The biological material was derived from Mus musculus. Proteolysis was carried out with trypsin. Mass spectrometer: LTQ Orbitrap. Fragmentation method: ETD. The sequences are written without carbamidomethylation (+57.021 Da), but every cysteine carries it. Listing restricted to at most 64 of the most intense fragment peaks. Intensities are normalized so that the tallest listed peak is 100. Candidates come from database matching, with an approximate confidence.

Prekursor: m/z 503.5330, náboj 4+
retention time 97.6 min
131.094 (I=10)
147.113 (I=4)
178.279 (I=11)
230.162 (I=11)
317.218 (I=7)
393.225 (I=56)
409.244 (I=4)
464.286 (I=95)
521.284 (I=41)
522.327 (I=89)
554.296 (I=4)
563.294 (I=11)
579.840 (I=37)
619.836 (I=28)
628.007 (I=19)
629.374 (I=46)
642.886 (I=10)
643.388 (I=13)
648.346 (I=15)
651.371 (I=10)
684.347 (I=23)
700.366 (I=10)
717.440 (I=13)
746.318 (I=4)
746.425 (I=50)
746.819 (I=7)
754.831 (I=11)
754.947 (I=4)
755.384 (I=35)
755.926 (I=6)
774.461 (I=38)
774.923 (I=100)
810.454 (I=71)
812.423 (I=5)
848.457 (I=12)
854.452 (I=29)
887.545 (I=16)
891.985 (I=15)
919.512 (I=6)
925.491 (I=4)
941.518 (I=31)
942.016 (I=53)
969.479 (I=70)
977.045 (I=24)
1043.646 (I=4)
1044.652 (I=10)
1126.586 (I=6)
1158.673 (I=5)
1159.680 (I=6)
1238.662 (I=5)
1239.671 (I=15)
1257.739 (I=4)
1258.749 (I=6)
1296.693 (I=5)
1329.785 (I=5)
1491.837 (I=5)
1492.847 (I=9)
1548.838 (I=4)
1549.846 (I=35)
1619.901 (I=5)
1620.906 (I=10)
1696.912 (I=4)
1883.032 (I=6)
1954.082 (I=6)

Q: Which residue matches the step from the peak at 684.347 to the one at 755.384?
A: Here the gap is 71.037, a match for alanine (A) with its residue mass of 71.037.

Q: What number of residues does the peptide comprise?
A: Number of residues: 17.

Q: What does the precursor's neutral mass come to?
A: From (m/z − 1.00728) × 4 we get 2010.103 Da.

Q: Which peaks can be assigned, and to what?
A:
147.11,y_1 +K
409.24,y_3 +YV
700.37,y_5 +YQ
131.09,z_1 +K
230.16,z_2 +V
393.23,z_3 +Y
521.28,z_4 +Q
684.35,z_5 +Y
755.38,z_6 +A
854.45,z_7 +V
969.48,z_8 +D
563.29,z_9^2+ +R
1238.66,z_10 +L
619.84,z_10^2+
648.35,z_11^2+ +G
1548.84,z_13 +RP
774.92,z_13^2+
848.46,z_14^2+ +F
317.22,c_3 +ISV
464.29,c_4 +F
717.44,c_6 +RP
774.46,c_7 +G
887.55,c_8 +L
1043.65,c_9 +R
522.33,c_9^2+
1158.67,c_10 +D
579.84,c_10^2+
1257.74,c_11 +V
629.37,c_11^2+
1491.84,c_13 +AY
746.43,c_13^2+
1619.90,c_14 +Q
810.45,c_14^2+
891.99,c_15^2+ +Y
941.52,c_16^2+ +V
1126.59,z_9+H
1239.67,z_10+H
1296.69,z_11+H
1549.85,z_13+H
1696.91,z_14+H
942.02,c_16^2+ isotope
1159.68,c_10 isotope
1492.85,c_13 isotope

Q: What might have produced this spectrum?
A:
1) ISVFRPGLRDVAYQYVK - high, 99%

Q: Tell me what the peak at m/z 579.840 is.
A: The annotation at m/z 579.840 is c_10^2+, which stands for the first 10 residues (ISVFRPGLRD), charge 2+.